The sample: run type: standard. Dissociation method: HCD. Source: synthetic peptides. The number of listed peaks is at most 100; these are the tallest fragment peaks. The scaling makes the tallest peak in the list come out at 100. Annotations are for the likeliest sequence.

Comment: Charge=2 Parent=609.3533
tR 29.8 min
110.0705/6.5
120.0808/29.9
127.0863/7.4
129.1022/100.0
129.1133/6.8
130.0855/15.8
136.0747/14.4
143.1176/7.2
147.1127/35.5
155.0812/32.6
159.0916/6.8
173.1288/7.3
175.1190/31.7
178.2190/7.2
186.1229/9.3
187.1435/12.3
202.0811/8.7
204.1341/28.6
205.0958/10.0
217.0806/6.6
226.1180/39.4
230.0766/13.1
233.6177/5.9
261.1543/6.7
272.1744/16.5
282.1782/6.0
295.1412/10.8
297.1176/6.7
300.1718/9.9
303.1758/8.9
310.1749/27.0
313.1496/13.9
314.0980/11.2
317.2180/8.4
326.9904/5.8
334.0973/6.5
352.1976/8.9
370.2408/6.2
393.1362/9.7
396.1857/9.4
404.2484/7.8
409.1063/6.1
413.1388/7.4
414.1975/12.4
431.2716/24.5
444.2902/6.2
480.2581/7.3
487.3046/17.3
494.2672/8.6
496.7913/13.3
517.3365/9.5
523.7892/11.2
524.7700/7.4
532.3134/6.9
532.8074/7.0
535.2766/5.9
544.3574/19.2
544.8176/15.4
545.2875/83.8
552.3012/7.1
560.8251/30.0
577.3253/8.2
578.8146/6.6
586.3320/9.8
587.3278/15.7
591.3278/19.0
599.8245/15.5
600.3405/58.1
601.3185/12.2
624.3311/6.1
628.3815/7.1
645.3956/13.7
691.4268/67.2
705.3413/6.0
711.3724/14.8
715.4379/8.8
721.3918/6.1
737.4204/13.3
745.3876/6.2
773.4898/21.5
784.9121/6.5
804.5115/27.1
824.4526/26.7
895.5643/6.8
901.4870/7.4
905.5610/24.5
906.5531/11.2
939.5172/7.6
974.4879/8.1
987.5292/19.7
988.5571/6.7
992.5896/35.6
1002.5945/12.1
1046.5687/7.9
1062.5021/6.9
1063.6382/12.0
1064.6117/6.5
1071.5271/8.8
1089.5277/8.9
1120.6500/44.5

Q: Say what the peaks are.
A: 175.1190 is y1, 303.1758 is y2, 431.2716 is y3, 544.3574 is y4, 691.4268 is y5, 804.5115 is y6, 905.5610 is y7, 992.5896 is y8, 496.7913 is y8^2, 1063.6382 is y9, 532.3134 is y9^2, 1120.6500 is y10, 560.8251 is y10^2, 155.0812 is b2, 226.1180 is b3, 313.1496 is b4, 414.1975 is b5, 295.1412 is b4-H2O, 396.1857 is b5-H2O, 127.0863 is a2, 600.3405 is precursor-H2O^2, 120.0808 is F immonium, 129.1133 is R immonium

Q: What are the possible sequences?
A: PGASTLFLKQR
Reliability: 99%
Other contenders: -

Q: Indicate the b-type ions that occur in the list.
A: b2, b3, b4 and b5.

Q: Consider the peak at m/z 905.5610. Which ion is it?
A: m/z 905.5610 is labelled y7, which refers to the last 7 residues (TLFLKQR), charge 1+.

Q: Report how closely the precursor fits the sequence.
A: The expected m/z is 609.3537, making the error -0.6 ppm.